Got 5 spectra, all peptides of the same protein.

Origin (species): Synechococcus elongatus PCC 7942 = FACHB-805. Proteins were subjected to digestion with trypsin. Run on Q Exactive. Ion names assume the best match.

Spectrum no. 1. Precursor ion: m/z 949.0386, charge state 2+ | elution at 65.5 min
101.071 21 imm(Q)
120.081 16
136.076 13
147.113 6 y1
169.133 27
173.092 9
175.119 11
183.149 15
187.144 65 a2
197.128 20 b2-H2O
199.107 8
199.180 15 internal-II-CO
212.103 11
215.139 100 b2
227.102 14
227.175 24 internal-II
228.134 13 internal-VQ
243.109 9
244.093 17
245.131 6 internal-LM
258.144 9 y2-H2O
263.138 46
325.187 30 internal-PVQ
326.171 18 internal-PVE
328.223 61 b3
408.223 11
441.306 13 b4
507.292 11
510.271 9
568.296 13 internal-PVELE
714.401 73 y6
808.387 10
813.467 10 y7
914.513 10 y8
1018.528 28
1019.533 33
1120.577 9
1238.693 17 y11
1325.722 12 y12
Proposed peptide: TIILMSPVQTVPVELEK [99%]

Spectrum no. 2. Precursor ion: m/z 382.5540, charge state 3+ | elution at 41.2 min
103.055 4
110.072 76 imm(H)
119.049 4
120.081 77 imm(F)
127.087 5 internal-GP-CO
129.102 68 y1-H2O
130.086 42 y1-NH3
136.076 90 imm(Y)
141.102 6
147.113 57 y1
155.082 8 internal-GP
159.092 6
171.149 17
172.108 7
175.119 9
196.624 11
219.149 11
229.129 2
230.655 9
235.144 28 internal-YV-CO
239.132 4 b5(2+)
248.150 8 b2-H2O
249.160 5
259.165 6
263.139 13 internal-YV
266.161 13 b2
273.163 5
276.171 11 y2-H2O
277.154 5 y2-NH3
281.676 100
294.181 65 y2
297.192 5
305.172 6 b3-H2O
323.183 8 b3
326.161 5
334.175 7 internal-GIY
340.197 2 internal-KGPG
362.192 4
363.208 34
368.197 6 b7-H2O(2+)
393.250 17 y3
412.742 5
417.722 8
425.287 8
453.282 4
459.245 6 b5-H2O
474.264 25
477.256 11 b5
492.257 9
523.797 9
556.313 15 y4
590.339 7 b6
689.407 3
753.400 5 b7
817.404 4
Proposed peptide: HKGPGIYVFK [99%]

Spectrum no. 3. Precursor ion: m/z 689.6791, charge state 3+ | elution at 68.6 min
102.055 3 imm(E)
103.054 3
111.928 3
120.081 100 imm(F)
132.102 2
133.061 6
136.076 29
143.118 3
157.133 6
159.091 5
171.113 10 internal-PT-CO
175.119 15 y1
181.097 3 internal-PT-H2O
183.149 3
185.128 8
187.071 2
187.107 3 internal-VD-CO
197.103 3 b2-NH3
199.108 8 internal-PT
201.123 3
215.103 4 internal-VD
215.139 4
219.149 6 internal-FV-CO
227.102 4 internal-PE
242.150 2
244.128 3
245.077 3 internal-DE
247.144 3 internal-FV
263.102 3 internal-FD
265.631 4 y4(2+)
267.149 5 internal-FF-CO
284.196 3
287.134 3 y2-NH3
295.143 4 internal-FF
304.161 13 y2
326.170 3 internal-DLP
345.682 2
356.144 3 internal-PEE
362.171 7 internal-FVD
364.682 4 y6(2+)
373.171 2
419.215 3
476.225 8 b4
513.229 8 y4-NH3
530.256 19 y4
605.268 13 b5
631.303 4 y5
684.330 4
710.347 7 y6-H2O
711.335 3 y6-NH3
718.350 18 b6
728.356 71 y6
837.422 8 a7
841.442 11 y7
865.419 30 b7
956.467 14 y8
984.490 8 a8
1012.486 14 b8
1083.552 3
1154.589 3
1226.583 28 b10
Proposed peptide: GRFDEIFFVDLPTPEER [99%]

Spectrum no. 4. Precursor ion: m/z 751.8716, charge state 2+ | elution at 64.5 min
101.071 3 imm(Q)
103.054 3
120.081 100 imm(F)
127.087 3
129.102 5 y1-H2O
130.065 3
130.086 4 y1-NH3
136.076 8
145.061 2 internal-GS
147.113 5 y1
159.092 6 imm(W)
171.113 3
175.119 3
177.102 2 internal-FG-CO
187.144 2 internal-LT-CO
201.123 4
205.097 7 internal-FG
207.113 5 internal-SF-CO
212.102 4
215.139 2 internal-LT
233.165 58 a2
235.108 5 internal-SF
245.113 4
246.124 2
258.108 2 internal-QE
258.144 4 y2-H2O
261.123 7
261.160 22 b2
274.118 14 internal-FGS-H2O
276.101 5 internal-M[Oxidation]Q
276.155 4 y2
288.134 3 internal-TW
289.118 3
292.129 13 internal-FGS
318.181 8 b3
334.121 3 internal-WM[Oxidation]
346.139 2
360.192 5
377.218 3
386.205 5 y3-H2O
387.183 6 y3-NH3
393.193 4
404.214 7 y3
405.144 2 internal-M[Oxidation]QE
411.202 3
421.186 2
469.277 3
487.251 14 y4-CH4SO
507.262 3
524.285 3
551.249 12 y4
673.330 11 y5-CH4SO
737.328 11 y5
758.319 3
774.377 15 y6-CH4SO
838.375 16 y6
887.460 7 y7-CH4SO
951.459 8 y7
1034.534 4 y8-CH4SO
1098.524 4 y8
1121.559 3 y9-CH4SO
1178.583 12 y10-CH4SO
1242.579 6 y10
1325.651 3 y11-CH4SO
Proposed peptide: IFGSFLTWM[Oxidation]QEK [99%]

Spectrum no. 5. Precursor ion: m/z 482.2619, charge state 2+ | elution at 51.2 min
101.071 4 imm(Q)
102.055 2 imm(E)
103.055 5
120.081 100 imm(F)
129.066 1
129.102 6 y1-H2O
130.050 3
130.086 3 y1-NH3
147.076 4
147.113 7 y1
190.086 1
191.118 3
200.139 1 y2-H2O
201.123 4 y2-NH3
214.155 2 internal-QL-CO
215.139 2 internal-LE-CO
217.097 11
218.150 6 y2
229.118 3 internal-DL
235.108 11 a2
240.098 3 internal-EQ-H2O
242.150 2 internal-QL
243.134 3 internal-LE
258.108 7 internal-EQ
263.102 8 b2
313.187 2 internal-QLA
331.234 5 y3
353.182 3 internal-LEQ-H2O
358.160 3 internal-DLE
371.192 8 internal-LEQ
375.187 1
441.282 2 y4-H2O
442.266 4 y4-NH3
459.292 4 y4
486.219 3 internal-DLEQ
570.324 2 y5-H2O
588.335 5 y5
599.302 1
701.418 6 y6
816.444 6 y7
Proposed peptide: FDLEQLAK [99%]

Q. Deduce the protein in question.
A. Uncharacterized AAA domain-containing protein ycf46 (Synpcc7942_0417, Q31R70).

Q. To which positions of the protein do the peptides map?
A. HKGPGIYVFK (78-87), TIILMSPVQTVPVELEK (115-131), IFGSFLTWMQEK (349-360), GRFDEIFFVDLPTPEER (384-400), FDLEQLAK (418-425).

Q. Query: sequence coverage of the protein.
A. 13% coverage, from 64 of 502 residues.